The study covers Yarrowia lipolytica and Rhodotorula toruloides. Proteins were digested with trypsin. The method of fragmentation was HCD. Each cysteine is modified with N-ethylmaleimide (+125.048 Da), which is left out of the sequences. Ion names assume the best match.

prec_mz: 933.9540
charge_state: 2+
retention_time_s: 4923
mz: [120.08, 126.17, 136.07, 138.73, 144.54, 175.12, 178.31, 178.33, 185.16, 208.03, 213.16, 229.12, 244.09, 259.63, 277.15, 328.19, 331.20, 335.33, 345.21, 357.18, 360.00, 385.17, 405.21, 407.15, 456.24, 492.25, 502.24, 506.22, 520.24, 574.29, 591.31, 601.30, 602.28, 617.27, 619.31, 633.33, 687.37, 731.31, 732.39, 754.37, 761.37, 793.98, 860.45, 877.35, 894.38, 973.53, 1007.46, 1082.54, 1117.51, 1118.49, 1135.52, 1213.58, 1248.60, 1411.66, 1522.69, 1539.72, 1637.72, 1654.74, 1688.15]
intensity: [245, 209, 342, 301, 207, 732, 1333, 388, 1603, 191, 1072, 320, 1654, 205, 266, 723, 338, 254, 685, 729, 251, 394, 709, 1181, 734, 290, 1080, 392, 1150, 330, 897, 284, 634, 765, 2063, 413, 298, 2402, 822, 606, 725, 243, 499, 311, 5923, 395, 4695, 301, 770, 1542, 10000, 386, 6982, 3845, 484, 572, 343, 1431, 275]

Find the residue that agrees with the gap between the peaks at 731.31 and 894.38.
Gap 163.07: tyrosine (Y), residue mass 163.06.

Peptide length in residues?
Number of residues: 14.

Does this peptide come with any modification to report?
No, nothing to report.

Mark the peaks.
{"175.12": "y1+ +R", "502.24": "y3+ +CV", "617.27": "y4+ +D", "731.31": "y5+ +N", "894.38": "y6+ +Y", "1007.46": "y7+ +L", "1135.52": "y8+ +Q", "1248.60": "y9+ +I", "1411.66": "y10+ +Y", "1539.72": "y11+ +Q", "1654.74": "y12+ +D", "213.16": "b2+ +VL", "328.19": "b3+ +D", "456.24": "b4+ +Q", "619.31": "b5+ +Y", "732.39": "b6+ +I", "860.45": "b7+ +Q", "973.53": "b8+ +L", "877.35": "y6-NH3+", "1117.51": "y8-H2O+", "1118.49": "y8-NH3+", "1522.69": "y11-NH3+", "1637.72": "y12-NH3+", "601.30": "b5-H2O+", "602.28": "b5-NH3+", "185.16": "a2+", "591.31": "a5+", "229.12": "internal LD", "244.09": "internal DQ", "277.15": "internal YI", "357.18": "internal LDQ", "405.21": "internal QYI", "407.15": "internal DQY", "506.22": "internal LYND", "520.24": "internal LDQY", "136.07": "imm(Y)"}

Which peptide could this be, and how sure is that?
VLDQYIQLYNDCVR
Assignment confidence: 99%